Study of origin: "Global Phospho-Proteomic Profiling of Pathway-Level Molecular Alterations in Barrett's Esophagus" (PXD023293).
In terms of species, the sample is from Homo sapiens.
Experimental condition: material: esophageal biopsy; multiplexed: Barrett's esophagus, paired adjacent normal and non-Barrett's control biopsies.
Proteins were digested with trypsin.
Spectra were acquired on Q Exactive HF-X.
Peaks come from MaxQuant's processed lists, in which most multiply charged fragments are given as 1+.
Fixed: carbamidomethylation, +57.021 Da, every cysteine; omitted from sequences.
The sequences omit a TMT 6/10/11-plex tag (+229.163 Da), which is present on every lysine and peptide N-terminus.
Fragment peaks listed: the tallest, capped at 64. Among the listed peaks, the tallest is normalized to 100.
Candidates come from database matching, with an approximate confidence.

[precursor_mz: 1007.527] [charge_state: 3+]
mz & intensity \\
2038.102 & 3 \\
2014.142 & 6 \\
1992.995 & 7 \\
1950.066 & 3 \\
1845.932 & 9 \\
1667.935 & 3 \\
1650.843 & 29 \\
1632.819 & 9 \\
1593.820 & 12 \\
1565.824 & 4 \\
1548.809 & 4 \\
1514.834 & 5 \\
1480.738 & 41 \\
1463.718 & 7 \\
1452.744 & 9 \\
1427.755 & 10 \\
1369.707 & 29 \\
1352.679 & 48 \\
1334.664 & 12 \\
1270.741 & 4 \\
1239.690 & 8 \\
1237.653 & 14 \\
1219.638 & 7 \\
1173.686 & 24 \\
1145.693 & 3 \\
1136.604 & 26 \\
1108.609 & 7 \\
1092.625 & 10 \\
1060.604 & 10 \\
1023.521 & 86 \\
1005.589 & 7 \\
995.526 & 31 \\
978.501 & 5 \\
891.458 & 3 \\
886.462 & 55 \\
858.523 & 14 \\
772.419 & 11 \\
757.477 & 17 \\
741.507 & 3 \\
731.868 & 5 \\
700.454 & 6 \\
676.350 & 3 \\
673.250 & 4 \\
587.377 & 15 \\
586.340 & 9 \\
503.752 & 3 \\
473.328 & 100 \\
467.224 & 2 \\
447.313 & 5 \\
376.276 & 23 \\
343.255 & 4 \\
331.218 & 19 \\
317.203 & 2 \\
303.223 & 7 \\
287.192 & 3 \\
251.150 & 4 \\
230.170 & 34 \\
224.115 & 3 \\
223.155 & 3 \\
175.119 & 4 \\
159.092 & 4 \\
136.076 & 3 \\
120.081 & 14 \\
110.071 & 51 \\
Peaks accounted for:
y(1) +K	376.276
y(2) +P	473.328
y(3) +N	587.377
y(4) +L	700.454
y(5) +G	757.477
y(6) +T	858.523
y(7) +F	1005.589
y(8) +S	1092.625
y(9) +F	1239.690
y(11) +GM	1427.755
b(1) +T	331.218
b(4) +PGT	586.340
b(5) +W	772.419
b(6) +N	886.462
b(7) +H	1023.521
b(8) +I	1136.604
b(9) +T	1237.653
b(10) +D	1352.679
b(11) +Q	1480.738
b(12) +I	1593.820
b(13) +G	1650.843
b(7)-NH3++	503.752
b(9)-H2O	1219.638
b(10)-H2O	1334.664
b(11)-NH3	1463.718
b(11)-H2O++	731.868
b(13)-H2O	1632.819
a(1)	303.223
a(7)	995.526
a(8)	1108.609
a(11)	1452.744
a(12)	1565.824
internal HI-CO	223.155
internal HI	251.150
internal HITD	467.224
H immonium	110.071
F immonium	120.081
W immonium	159.092
intact tag	230.170
Proposed sequence: TPGTWNHITDQIGMFSFTGLNPK, confident, 99%
Modifications: only the fixed ones; Elemental formula: C132[13C]8H212N32[15N]2O38S; Calculated mass: 3019.5632 Da; Share of listed intensity explained: 84%; Cleavages seen: 20 of 22; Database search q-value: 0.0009; Residues the ladder does not order: P2-T4